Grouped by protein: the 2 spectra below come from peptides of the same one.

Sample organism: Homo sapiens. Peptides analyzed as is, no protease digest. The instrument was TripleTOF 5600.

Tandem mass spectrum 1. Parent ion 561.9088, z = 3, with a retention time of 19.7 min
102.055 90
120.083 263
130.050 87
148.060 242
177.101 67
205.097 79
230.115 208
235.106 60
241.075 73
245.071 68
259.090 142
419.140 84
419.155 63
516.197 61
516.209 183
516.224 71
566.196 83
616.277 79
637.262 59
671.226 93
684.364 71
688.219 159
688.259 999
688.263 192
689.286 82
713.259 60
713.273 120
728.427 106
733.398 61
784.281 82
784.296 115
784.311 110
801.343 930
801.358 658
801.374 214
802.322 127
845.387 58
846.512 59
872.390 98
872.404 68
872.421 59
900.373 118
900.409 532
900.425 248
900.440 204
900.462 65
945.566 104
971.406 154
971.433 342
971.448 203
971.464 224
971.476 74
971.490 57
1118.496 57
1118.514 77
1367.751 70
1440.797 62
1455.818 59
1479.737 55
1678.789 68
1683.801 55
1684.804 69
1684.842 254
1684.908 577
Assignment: RDEDGDLVAFSSDEE (almost certain)
Fragment assignments: {"b6": 688.259, "b7": 801.343, "b8": 900.409, "imm. F": 120.083, "y1": 148.060, "b9": 971.448, "b4": 516.209, "y2-H2O": 259.090, "y7": 784.296, "b7-NH3": 784.311, "b6-NH3": 671.226, "imm. E": 102.055, "y1-H2O": 130.050, "int SSDE": 419.140, "y5": 566.196, "b10": 1118.514, "y6": 713.259, "a8": 872.421}

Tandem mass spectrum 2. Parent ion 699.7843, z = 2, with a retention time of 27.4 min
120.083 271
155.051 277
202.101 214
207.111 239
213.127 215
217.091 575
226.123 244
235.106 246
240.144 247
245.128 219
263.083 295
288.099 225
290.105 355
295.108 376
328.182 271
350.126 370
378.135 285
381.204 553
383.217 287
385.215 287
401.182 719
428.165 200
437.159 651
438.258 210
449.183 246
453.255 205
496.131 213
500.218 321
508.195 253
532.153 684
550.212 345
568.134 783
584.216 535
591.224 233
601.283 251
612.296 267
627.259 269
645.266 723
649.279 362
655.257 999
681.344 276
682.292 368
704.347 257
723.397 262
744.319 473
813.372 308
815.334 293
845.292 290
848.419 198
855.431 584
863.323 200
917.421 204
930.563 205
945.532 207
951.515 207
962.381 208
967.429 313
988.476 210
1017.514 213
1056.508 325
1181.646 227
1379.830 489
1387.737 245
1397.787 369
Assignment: DEDGDLVAFSSDE (almost certain)
Fragment assignments: {"y6": 655.257, "b5": 532.153, "y4": 437.159, "y5": 584.216, "b7": 744.319, "y3": 350.126, "y2": 263.083, "b8": 815.334, "int DLV": 328.182, "imm. F": 120.083, "b9": 962.381}

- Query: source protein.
  Sequestosome-1 (SQSTM1, Q13501).

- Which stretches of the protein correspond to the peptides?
  RDEDGDLVAFSSDEE (68-82), DEDGDLVAFSSDE (69-81).

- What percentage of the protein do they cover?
  Residues covered: 15; residues in the protein: 440; coverage: 3%.